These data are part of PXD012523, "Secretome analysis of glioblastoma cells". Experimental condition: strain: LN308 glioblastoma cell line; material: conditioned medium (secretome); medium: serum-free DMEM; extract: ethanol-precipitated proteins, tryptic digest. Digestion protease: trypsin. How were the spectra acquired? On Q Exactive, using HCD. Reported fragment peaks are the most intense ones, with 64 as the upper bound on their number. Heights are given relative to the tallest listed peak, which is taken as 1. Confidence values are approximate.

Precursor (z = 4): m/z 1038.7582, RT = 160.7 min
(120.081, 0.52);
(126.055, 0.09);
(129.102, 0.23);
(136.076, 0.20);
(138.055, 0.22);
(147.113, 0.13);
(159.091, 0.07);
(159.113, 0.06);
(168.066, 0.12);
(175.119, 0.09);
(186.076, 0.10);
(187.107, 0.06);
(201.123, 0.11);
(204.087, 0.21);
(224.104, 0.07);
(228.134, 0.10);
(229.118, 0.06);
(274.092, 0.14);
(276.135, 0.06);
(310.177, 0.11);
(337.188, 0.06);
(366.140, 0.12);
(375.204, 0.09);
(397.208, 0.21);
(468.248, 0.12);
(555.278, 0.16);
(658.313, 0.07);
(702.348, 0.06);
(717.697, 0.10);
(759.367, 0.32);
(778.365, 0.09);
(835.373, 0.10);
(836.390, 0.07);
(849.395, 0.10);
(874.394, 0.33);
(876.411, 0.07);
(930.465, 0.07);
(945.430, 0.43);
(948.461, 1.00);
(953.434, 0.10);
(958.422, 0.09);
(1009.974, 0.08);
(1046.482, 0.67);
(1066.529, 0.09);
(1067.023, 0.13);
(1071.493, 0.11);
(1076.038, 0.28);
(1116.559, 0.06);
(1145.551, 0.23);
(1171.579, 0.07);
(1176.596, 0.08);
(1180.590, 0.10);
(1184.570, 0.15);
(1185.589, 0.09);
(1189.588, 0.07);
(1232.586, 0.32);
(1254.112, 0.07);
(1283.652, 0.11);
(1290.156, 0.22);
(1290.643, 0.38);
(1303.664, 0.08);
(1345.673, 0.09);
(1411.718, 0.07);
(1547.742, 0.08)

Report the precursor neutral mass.
Using (m/z − 1.00728) × 4, the mass is 4151.004 Da.

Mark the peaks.
120.081: immonium F | 129.102: y1-H2O | 136.076: immonium Y | 147.113: y1 | 159.113: internal VS-CO | 187.107: internal VS | 201.123: internal SI | 228.134: internal VQ | 229.118: internal DL | 276.135: internal QF | 310.177: y2 | 375.204: internal VQF | 397.208: y3 | 468.248: y4 | 555.278: y5 | 702.348: y6 | 759.367: y7 | 778.365: b7 | 849.395: b8 | 874.394: y8 | 930.465: b9-H2O | 945.430: y9 | 948.461: b9 | 953.434: b19++ | 1009.974: b20++ | 1046.482: y10 | 1066.529: b21++ | 1067.023: b21++ 13C | 1145.551: y11 | 1171.579: b12-H2O | 1189.588: b12 | 1232.586: y12 | 1345.673: y13 | 1547.742: y15

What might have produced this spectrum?
LGKFC(cam)GDAVPGSISSEGNELLVQFVSDLSVTADGFSASYK - 0.99

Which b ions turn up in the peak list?
b7, b8, b9, b12, b19, b20 and b21.

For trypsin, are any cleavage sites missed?
1 found, after K3.

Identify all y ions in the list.
y1, y2, y3, y4, y5, y6, y7, y8, y9, y10, y11, y12, y13 and y15.